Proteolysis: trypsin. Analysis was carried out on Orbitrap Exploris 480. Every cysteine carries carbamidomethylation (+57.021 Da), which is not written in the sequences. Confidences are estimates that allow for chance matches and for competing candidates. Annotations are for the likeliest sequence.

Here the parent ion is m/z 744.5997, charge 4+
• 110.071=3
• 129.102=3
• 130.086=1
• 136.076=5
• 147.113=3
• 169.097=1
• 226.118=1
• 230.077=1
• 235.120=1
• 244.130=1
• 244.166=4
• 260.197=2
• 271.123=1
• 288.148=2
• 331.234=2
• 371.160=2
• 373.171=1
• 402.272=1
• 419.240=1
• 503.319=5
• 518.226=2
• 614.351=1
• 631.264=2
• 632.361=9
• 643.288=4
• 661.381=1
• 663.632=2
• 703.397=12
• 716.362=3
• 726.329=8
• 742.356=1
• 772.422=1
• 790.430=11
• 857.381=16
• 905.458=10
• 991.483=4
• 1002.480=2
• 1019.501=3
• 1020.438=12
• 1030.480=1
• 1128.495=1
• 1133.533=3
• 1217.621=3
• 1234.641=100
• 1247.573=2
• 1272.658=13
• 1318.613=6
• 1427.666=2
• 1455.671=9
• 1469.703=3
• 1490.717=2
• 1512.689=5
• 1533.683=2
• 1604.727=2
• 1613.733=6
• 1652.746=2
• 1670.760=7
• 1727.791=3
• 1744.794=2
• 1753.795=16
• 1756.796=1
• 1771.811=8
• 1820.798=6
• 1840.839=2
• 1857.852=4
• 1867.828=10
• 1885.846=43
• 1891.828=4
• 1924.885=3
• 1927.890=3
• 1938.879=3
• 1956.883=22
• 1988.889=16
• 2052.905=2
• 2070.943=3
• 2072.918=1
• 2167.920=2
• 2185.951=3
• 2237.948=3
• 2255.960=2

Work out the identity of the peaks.
147.113 (y1) | 260.197 (y2) | 331.234 (y3) | 402.272 (y4) | 503.319 (y5) | 632.361 (y6) | 703.397 (y7) | 790.430 (y8) | 905.458 (y9) | 1019.501 (y10) | 288.148 (b2) | 643.288 (b5) | 742.356 (b6) | 857.381 (b7) | 1020.438 (b8) | 1133.533 (b9) | 1247.573 (b10) | 1318.613 (b11) | 1455.671 (b12) | 1512.689 (b13) | 1613.733 (b14) | 1670.760 (b15) | 1771.811 (b16) | 1885.846 (b17) | 1956.883 (b18) | 2070.943 (b19) | 2185.951 (b20) | 129.102 (y1-H2O) | 130.086 (y1-NH3) | 614.351 (y6-H2O) | 772.422 (y8-H2O) | 1002.480 (y10-NH3) | 271.123 (b2-NH3) | 1652.746 (b15-H2O) | 1753.795 (b16-H2O) | 1867.828 (b17-H2O) | 1938.879 (b18-H2O) | 2052.905 (b19-H2O) | 2255.960 (b21-NH3) | 1128.495 (b21-NH3(2+)) | 1427.666 (a12) | 1857.852 (a17) | 226.118 (internal TAA-H2O) | 230.077 (internal ND) | 244.130 (internal TAA) | 373.171 (internal AETA) | 110.071 (Imm-H) | 136.076 (Imm-Y)

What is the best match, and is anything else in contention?
MRPEEVDYINAHGTGTNANDSAETAAIK
Confidence: 99%

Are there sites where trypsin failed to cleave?
Count: 0.